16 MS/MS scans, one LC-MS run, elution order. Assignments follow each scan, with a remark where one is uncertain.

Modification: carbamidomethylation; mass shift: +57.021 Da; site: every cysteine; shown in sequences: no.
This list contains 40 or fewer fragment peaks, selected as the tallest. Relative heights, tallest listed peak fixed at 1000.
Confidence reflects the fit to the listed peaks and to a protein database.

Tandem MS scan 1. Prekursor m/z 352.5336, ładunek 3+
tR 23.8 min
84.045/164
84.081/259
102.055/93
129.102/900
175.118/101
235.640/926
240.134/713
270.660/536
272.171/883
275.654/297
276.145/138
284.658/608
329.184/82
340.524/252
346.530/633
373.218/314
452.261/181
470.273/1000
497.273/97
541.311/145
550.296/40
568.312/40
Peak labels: 175.118 (y1 +R), 272.171 (y2 +P), 373.218 (y3 +T), 470.273 (y4 +P), 235.640 (y4^2+), 541.311 (y5 +A), 452.261 (y4-H2O), 240.134 (b2-H2O), 497.273 (b4-H2O), 568.312 (b5-H2O), 284.658 (b5-H2O^2+), 102.055 (a1), 346.530 (p-H2O^3+), 329.184 (internal-EKA), 84.045 (immonium E-H2O), 84.081 (immonium K-NH3)
Call: EKEKAPTPR
Confidence: 99%
Could also be: -
Precursor mass error: +1.8 ppm
Cleavages seen: 5 of 8

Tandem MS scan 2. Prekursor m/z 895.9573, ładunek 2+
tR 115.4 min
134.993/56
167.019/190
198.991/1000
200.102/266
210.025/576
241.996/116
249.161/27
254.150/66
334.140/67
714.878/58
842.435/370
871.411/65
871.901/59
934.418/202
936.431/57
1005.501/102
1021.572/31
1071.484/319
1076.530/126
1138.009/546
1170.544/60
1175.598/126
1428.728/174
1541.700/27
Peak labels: 842.435 (y8), 1005.501 (y9 +Y), 1076.530 (y10 +A), 1175.598 (y11 +V), 1428.728 (y14 +PGV), 714.878 (y14^2+), 200.102 (b2 +AQ), 254.150 (internal-PGV)
Call: AQYPGVVAYPQADGQVK
Confidence: 90%
Could also be: -
Precursor mass error: +0.1 ppm
Cleavages seen: 6 of 16

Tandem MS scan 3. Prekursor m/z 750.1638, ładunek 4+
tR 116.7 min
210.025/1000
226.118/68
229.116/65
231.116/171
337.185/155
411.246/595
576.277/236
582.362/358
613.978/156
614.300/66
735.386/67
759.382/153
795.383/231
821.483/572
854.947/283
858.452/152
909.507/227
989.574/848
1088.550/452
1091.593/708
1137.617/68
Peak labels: 582.362 (y6), 821.483 (y9 +PAA), 411.246 (y9^2+), 989.574 (y11 +PA), 229.116 (b2 +VE), 1137.617 (b11), 337.185 (internal-APAP)
Call: VEPIAKAEEVAPAPAPAPQAAPAPAAPAPVAK
Confidence: 60%
Could also be: -

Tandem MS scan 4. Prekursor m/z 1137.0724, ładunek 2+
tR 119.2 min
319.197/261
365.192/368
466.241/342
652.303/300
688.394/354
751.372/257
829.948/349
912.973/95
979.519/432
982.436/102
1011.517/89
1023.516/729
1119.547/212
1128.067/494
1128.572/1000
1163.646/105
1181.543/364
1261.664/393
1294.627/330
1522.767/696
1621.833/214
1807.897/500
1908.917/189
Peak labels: 319.197 (y3 +TAK), 688.394 (y7), 979.519 (y9 +YQ), 1163.646 (y11 +AL), 1522.767 (y14 +CAQ), 1621.833 (y15 +V), 1807.897 (y17 +GE), 1023.516 (y19^2+ +HT), 365.192 (b3 +INH), 466.241 (b4 +T), 652.303 (b6 +GE), 751.372 (b7 +V), 982.436 (b9 +CA), 1181.543 (b11 +QA), 1294.627 (b12 +L), 1128.067 (p-H2O^2+), 1128.572 (p-H2O^2+ iso1)
Call: INHTGEVCAQALYQGQALTAK
Confidence: 99%
Could also be: -
Precursor mass error: +1.4 ppm
Cleavages seen: 11 of 20

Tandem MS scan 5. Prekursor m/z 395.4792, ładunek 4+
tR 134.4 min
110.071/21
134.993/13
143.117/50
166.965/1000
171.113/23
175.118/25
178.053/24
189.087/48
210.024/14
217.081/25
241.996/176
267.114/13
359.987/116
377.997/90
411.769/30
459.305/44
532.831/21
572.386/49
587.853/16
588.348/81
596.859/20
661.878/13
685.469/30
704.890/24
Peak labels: 459.305 (y4), 572.386 (y5 +L), 685.469 (y6 +L), 411.769 (y7^2+ +H), 532.831 (y9^2+ +LE), 596.859 (y10^2+ +Q), 704.890 (y12^2+ +SE), 171.113 (b2 +VA), 587.853 (y10-H2O^2+), 588.348 (y10-NH3^2+), 143.117 (a2), 110.071 (immonium H)
Call: VASEQLEHLLGVRK
Confidence: 95%
Could also be: -
Precursor mass error: -0.8 ppm
Cleavages seen: 7 of 13

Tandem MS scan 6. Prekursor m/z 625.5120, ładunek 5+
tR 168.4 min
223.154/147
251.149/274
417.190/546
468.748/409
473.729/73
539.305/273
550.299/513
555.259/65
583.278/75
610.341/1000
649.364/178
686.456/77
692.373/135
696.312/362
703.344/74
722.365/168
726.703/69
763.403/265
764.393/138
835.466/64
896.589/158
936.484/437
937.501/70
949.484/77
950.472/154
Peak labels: 550.299 (y5), 649.364 (y6 +V), 764.393 (y7 +D), 950.472 (y8 +W), 726.703 (y19^3+), 251.149 (b2 +HL), 696.312 (b6), 417.190 (b7^2+ +H), 473.729 (b8^2+ +I), 555.259 (b9^2+ +Y), 703.344 (b12-H2O^2+), 223.154 (a2)
Call: HLDGICHIYVSQHADLDKAWDVAFNAK
Confidence: 75%
Could also be: HLDGICHIYVSQHADLDKAWNVAFNAK selected as M+1 15%

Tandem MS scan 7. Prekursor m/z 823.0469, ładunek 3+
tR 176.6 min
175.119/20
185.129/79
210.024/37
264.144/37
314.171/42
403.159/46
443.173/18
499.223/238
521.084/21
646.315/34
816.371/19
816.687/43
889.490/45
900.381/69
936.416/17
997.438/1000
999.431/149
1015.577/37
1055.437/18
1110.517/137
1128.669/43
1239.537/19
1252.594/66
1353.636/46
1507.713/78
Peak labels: 175.119 (y1 +R), 900.381 (y7), 997.438 (y8 +P), 499.223 (y8^2+), 1110.517 (y9 +I), 185.129 (b2 +AL), 314.171 (b3 +E), 936.416 (b8), 1239.537 (b11-H2O)
Call: ALEYAEQMGYTVIPSCSYVER selected as M+1
Confidence: 75%
Could also be: ALEYAEEMGYTVIPSCSYVER 10%

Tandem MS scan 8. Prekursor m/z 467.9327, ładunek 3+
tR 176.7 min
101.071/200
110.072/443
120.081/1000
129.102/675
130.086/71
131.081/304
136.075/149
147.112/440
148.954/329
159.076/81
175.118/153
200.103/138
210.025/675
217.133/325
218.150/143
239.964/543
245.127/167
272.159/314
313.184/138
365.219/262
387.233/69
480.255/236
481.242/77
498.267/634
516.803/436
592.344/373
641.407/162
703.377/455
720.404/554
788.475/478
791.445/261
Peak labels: 147.112 (y1 +K), 218.150 (y2 +A), 365.219 (y3 +F), 592.344 (y5 +NL), 720.404 (y6 +Q), 791.445 (y7 +A), 200.103 (b2 +QA), 313.184 (b3 +I), 498.267 (b5 +GQ), 129.102 (y1-H2O), 130.086 (y1-NH3), 703.377 (y6-NH3), 480.255 (b5-H2O), 481.242 (b5-NH3), 101.071 (a1), 120.081 (immonium F)
Call: QAIGQLAQNLFAK
Confidence: 99%
Could also be: -
Precursor mass error: -0.9 ppm
Cleavages seen: 9 of 12

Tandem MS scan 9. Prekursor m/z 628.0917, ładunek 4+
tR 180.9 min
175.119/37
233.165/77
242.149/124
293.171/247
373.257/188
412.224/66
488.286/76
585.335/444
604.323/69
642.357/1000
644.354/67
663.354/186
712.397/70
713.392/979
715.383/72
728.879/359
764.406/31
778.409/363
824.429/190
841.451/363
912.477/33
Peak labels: 175.119 (y1 +R), 373.257 (y3 +VV), 488.286 (y4 +D), 585.335 (y5 +P), 293.171 (y5^2+), 642.357 (y6 +G), 713.392 (y7 +A), 841.451 (y8 +Q), 712.397 (b7), 912.477 (b9 +AE), 663.354 (b13^2+), 728.879 (b14^2+ +M), 778.409 (b15^2+ +V), 824.429 (y8-NH3), 412.224 (y8-H2O^2+), 242.149 (internal-LQ)
Call: AKDVLNAAEKEGVMVLQAGPDVVR
Confidence: 99%
Could also be: -
Precursor mass error: +0.3 ppm
Cleavages seen: 12 of 23

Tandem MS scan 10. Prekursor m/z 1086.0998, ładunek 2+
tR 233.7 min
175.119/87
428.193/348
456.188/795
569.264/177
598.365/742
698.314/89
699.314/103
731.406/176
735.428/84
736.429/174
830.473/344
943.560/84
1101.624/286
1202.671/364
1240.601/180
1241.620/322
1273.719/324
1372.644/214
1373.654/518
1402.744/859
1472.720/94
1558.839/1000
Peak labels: 731.406 (y6), 830.473 (y7 +V), 943.560 (y8 +I), 1101.624 (y10 +SA), 1202.671 (y11 +T), 1273.719 (y12 +A), 1402.744 (y13 +E), 1558.839 (y15 +GV)
Call: LLTADVGVEATSAIVQNLTQK
Confidence: 90%
Could also be: -
Precursor mass error: +0.2 ppm
Cleavages seen: 8 of 20

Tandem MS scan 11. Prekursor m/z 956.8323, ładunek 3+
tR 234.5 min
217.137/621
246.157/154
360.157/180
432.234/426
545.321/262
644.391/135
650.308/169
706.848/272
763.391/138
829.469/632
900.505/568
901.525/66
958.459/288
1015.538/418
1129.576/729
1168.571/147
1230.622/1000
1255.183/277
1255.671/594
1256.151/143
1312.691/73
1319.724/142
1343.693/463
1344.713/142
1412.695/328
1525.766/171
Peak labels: 246.157 (y2 +AR), 432.234 (y3 +W), 545.321 (y4 +L), 644.391 (y5 +V), 829.469 (y7 +GQ), 900.505 (y8 +A), 1015.538 (y9 +D), 1129.576 (y10 +N), 1230.622 (y11 +T), 1343.693 (y12 +L), 1255.183 (y23^2+), 1312.691 (y24^2+ +D), 360.157 (b3 +MID), 650.308 (b12^2+), 1412.695 (b13 +I), 706.848 (b13^2+), 1525.766 (b14 +I), 763.391 (b14^2+), 217.137 (a2)
Call: MIDPDGFRPNVGIILTNDAGQVLWAR
Confidence: 99%
Could also be: -
Precursor mass error: -0.1 ppm
Cleavages seen: 14 of 25

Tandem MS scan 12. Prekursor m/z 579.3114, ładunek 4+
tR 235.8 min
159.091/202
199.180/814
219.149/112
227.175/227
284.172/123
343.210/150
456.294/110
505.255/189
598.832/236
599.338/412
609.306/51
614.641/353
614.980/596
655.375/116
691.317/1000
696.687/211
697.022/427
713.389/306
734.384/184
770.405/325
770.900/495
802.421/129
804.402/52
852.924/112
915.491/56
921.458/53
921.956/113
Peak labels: 284.172 (y2 +HK), 802.421 (y6), 915.491 (y7 +L), 852.924 (y14^2+), 921.458 (y15^2+ +H), 614.641 (y15^3+), 696.687 (y17^3+ +FV), 734.384 (y18^3+ +L), 227.175 (b2 +IL), 199.180 (a2), 614.980 (y15^3+ iso1), 697.022 (y17^3+ iso1), 921.956 (y15^2+ iso1)
Call: ILFVHEDVVEAFLDKFQHK
Confidence: 90%
Could also be: -
Precursor mass error: +0.3 ppm
Cleavages seen: 7 of 18

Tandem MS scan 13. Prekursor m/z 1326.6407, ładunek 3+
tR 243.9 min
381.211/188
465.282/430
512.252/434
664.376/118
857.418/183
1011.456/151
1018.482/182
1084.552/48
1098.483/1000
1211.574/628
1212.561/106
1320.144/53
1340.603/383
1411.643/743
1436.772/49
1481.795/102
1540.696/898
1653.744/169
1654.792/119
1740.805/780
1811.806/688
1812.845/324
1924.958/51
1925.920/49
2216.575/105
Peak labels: 381.211 (y3 +YAK), 512.252 (y4 +M), 1011.456 (y8), 1098.483 (y9 +S), 1211.574 (y10 +L), 1340.603 (y11 +E), 1411.643 (y12 +A), 1540.696 (y13 +E), 1740.805 (y15 +SL), 664.376 (b7), 1925.920 (b19), 1018.482 (b20-H2O^2+), 465.282 (internal-PKPAA)
Call: AQPKPAAPTPDFDSSQLSSQIASLEAELSNEQQMYAK
Confidence: 90%
Could also be: -
Precursor mass error: +0.1 ppm
Cleavages seen: 11 of 36

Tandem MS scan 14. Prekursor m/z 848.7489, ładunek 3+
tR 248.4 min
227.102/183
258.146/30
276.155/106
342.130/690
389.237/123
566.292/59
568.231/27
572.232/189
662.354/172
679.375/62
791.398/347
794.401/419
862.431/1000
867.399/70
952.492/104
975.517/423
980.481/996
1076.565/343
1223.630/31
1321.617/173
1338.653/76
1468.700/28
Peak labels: 276.155 (y2 +EK), 389.237 (y3 +L), 662.354 (y5 +CL), 791.398 (y6 +E), 862.431 (y7 +A), 975.517 (y8 +I), 1076.565 (y9 +T), 1223.630 (y10 +F), 1338.653 (y11 +D), 566.292 (b5), 679.375 (b6 +I), 794.401 (b7 +D), 980.481 (b8 +W), 1321.617 (b11 +PED), 258.146 (y2-H2O), 867.399 (y14-NH3^2+), 952.492 (a8), 227.102 (internal-PE), 342.130 (internal-PED)
Call: LISHDIDWPEDFTIAECLLEK
Confidence: 99%
Could also be: -
Precursor mass error: -0.2 ppm
Cleavages seen: 13 of 20

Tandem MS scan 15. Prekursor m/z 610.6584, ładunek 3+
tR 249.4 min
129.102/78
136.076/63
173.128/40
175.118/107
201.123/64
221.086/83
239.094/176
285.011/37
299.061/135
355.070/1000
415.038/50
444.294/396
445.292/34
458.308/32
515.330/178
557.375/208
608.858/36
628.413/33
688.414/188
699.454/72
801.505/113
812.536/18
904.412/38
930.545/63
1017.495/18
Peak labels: 175.118 (y1 +R), 444.294 (y4 +GLV), 557.375 (y5 +L), 688.414 (y6 +M), 801.505 (y7 +L), 930.545 (y8 +E), 201.123 (b2 +LS), 173.128 (a2)
Call: LSAASPNGAMELMLGLVR
Confidence: 90%
Could also be: -
Precursor mass error: -0.3 ppm
Cleavages seen: 7 of 17

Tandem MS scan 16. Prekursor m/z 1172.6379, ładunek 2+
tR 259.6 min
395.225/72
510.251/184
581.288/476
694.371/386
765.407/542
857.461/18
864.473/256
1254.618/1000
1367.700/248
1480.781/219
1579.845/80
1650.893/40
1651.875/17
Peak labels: 857.461 (y6), 1254.618 (y10), 1367.700 (y11 +L), 1480.781 (y12 +L), 1579.845 (y13 +V), 1650.893 (y14 +A), 395.225 (b4), 510.251 (b5 +D), 581.288 (b6 +A), 694.371 (b7 +L), 765.407 (b8 +A), 864.473 (b9 +V)
Call: [Gln->pyro-Glu]-QALVDALAVLLPGQDFQFFLR
Confidence: 90%
Could also be: -
Precursor mass error: -0.6 ppm
Cleavages seen: 9 of 20

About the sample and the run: The sample material stems from Pseudomonas putida KT2440. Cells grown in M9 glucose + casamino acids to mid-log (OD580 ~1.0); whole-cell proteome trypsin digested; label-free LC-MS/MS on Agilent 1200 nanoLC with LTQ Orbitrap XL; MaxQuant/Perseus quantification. Experimental condition: strain: PaW85 (KT2440 isogenic); material: whole cells; genotype: rluA deletion; medium: M9 glucose + casamino acids; time: mid-log phase. The digesting enzyme was trypsin. Instrument used: LTQ Orbitrap XL.